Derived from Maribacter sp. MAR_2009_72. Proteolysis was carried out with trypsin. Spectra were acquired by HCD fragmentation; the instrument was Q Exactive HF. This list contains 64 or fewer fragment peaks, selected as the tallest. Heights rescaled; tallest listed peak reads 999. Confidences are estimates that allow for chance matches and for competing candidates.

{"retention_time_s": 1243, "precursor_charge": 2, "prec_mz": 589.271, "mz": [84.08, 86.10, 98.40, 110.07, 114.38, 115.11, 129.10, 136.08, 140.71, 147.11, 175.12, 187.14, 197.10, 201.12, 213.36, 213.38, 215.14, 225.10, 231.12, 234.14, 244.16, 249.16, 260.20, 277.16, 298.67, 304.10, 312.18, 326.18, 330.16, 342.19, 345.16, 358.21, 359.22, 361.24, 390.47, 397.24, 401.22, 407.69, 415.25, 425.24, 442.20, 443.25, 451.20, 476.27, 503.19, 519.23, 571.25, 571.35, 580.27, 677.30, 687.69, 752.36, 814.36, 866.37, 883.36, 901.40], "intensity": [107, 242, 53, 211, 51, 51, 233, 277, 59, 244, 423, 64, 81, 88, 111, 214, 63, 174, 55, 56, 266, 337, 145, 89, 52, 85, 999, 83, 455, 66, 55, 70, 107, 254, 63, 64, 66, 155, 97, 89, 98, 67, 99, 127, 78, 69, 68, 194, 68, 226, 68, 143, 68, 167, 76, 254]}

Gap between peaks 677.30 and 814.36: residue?
The observed gap, 137.06, agrees with the residue mass of histidine (H), 137.06.

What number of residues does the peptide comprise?
9 residues long.

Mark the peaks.
86.10 = imm. L/I | 110.07 = imm. H | 136.08 = imm. Y | 175.12 = y1 | 197.10 = internal SH-CO | 201.12 = internal LS | 225.10 = internal SH | 249.16 = a2 | 277.16 = b2 | 312.18 = y2 | 407.69 = y6(2+) | 442.20 = y7-H2O(2+) | 451.20 = y7(2+) | 503.19 = internal HSYD | 580.27 = precursor-H2O(2+) | 677.30 = y5 | 814.36 = y6 | 866.37 = b7 | 901.40 = y7

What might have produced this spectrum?
YLSHSYDHR [very strong]

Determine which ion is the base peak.
The peak at m/z 312.18 comes from y2, that is, the last 2 residues (HR), charge 1+.